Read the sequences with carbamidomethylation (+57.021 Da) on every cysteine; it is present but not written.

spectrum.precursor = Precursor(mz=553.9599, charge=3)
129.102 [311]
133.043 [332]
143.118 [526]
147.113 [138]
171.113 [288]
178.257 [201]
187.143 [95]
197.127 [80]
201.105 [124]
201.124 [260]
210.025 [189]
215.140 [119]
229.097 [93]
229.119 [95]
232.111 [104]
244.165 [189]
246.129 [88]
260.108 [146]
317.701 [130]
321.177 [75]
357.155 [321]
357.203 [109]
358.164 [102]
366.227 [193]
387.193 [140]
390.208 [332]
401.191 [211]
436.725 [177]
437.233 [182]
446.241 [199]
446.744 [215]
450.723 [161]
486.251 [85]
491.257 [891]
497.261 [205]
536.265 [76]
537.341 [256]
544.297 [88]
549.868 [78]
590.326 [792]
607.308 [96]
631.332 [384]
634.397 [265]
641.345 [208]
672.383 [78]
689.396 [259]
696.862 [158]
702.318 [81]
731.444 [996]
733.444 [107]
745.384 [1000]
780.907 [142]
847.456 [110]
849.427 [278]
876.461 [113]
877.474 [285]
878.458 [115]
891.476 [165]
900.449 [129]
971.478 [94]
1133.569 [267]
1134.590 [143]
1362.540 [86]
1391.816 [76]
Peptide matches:
1) VAPMKGQVCVVTGASR [0.99]
Calculated mass: 1658.8596 Da | Precursor error: -1.1 ppm | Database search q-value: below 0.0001 | Observed mass: 1658.858 Da
Annotation:
mz,ion
745.384,y14(2+)
491.257,y5
590.326,y6
143.118,a2
631.332,y12(2+)
133.043,C(cam) immonium
390.208,y4
171.113,b2
849.427,y8
1133.569,y11
689.396,y7
641.345,internal-PMKGQV
497.261,y14(3+)
696.862,y13(2+)
780.907,y15(2+)
971.478,b9
246.129,y5(2+)
486.251,b9(2+)

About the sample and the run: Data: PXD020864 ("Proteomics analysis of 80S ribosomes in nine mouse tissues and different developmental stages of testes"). The sample comes from Mus musculus. The study profiles the protein composition of 80S monosomes purified from nine adult mouse tissues to look for tissue-specific ribosome heterogeneity. It also profiles testes at 1, 2, 3 and 4 weeks after birth to follow ribosome composition during testis development. The sample: material: liver; time: adult; extract: 80S ribosome (monosome) proteins. The peptides come from proteins digested with trypsin. Setup: Orbitrap Fusion Lumos, HCD.